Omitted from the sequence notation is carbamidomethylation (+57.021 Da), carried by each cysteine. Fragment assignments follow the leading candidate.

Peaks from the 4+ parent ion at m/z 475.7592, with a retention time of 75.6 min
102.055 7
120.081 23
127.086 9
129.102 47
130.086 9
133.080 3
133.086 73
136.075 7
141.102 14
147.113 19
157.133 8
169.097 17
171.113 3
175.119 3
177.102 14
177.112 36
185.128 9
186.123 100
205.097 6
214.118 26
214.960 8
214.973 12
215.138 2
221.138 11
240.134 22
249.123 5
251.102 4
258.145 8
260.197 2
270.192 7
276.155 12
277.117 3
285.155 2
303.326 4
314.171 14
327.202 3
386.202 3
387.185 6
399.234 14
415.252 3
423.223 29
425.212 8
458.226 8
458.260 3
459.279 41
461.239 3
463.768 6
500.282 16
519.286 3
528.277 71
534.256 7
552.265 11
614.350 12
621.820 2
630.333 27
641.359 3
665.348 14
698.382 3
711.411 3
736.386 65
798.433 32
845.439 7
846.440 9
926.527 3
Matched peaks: 102.055: Imm-E | 120.081: Imm-F | 127.086: b2-NH3++ | 129.102: y1-H2O | 130.086: y1-NH3 | 147.113: y1 | 258.145: y2-H2O | 270.192: b2 | 276.155: y2 | 386.202: y3-H2O | 387.185: y3-NH3 | 399.234: b3 | 463.768: y8++ | 500.282: a4 | 519.286: y9-H2O++ | 528.277: b4 | 614.350: y5 | 621.820: y11-NH3++ | 630.333: y11++ | 641.359: b5 | 698.382: b6 | 798.433: y7 | 926.527: y8
Best candidate: RLEEIGFEKPSPIQEK - 99%
Theoretical neutral mass: 1899.0102 Da | Mass error: -1.3 ppm | Matched intensity: 36% | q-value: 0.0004 | From protein: ATP-dependent RNA helicase DeaD (NAMH_1555, B9L6F6)

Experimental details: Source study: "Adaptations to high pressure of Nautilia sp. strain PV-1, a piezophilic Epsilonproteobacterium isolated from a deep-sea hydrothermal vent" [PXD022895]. In terms of species, the sample is from Nautilia sp. PV-1. Experimental condition: strain: PV-1; material: cells; genome: NZ_CP026530. Enzyme: trypsin. Instrument | Q Exactive HF.